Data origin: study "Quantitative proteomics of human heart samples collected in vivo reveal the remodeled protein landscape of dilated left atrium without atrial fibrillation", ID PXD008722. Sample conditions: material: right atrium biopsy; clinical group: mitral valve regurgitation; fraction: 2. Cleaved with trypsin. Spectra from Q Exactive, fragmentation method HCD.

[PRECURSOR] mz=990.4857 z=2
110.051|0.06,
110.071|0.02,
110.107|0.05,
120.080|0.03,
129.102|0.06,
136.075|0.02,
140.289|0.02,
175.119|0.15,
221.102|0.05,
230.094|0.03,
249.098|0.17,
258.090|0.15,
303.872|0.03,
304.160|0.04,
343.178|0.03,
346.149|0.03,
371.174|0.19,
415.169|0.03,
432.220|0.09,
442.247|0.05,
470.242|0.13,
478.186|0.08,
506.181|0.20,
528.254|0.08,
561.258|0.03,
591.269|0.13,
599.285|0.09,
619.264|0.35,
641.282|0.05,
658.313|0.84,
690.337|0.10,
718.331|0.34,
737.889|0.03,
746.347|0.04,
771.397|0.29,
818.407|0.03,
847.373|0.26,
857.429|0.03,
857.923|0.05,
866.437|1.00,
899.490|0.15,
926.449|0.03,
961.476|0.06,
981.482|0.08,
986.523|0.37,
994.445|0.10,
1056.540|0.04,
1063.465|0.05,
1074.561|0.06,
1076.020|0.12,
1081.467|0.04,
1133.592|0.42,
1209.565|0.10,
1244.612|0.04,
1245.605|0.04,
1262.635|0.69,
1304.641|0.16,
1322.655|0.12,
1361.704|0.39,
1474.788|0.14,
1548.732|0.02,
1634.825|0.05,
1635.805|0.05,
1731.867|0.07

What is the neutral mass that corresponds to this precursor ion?
By the relation M = (m/z − 1.00728) × 2, M is 1978.957 Da.

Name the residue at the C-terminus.
Arginine, written R.

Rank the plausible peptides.
[Gln->pyro-Glu]-QHPC[Carbamidomethyl]LVEFSKLPEQER, 99%

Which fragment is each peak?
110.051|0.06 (?),
110.071|0.02 (immonium H),
110.107|0.05 (?),
120.080|0.03 (immonium F),
129.102|0.06 (?),
136.075|0.02 (?),
140.289|0.02 (?),
175.119|0.15 (y1),
221.102|0.05 (a2),
230.094|0.03 (int PC[Carbamidomethyl]-CO),
249.098|0.17 (b2),
258.090|0.15 (int PC[Carbamidomethyl]),
303.872|0.03 (?),
304.160|0.04 (y2),
343.178|0.03 (?),
346.149|0.03 (b3),
371.174|0.19 (int PC[Carbamidomethyl]L),
415.169|0.03 (?),
432.220|0.09 (y3),
442.247|0.05 (?),
470.242|0.13 (int PC[Carbamidomethyl]LV),
478.186|0.08 (a4),
506.181|0.20 (b4),
528.254|0.08 (?),
561.258|0.03 (y4),
591.269|0.13 (a5),
599.285|0.09 (int PC[Carbamidomethyl]LVE),
619.264|0.35 (b5),
641.282|0.05 (y5-NH3),
658.313|0.84 (y5),
690.337|0.10 (a6),
718.331|0.34 (b6),
737.889|0.03 (y12²⁺),
746.347|0.04 (int PC[Carbamidomethyl]LVEF),
771.397|0.29 (y6),
818.407|0.03 (?),
847.373|0.26 (b7),
857.429|0.03 (y14-H2O²⁺),
857.923|0.05 (y14-NH3²⁺),
866.437|1.00 (y14²⁺),
899.490|0.15 (y7),
926.449|0.03 (y15-NH3²⁺),
961.476|0.06 (?),
981.482|0.08 (prec-H2O²⁺),
986.523|0.37 (y8),
994.445|0.10 (b8),
1056.540|0.04 (?),
1063.465|0.05 (b9-H2O),
1074.561|0.06 (?),
1076.020|0.12 (?),
1081.467|0.04 (b9),
1133.592|0.42 (y9),
1209.565|0.10 (b10),
1244.612|0.04 (y10-H2O),
1245.605|0.04 (y10-NH3),
1262.635|0.69 (y10),
1304.641|0.16 (b11-H2O),
1322.655|0.12 (b11),
1361.704|0.39 (y11),
1474.788|0.14 (y12),
1548.732|0.02 (?),
1634.825|0.05 (y13),
1635.805|0.05 (?),
1731.867|0.07 (y14)